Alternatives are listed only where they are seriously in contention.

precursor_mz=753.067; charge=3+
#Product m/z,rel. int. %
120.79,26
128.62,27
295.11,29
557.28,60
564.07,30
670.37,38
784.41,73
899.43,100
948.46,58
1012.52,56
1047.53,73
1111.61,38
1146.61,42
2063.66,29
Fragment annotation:
557.28 → y5
670.37 → y6
784.41 → y7
899.43 → y8
1012.52 → y9
948.46 → b8
1047.53 → b9
1146.61 → b10
ID: ALLDKDYEVVVLDNLSTGHR (confidence 90%)
Mods: none
Chemical formula: C99H161N27O33
Monoisotopic mass: 2256.1750 Da
Matched intensity: 74%
Backbone bonds with an ion: 8 of 19
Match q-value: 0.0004
Protein match: UDP-glucose 4-epimerase (galE, A0A4P9C6I2)
Protein positions: 19-38
Organism: Eubacterium maltosivorans
Order not shown by the fragments: A1-E8, S16-R20

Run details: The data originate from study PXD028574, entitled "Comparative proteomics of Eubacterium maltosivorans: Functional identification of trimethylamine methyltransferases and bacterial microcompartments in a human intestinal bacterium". Sampled organism(s): Eubacterium maltosivorans. Protein cleavage by trypsin. Instrument: Orbitrap Exploris 480; fragmentation: HCD.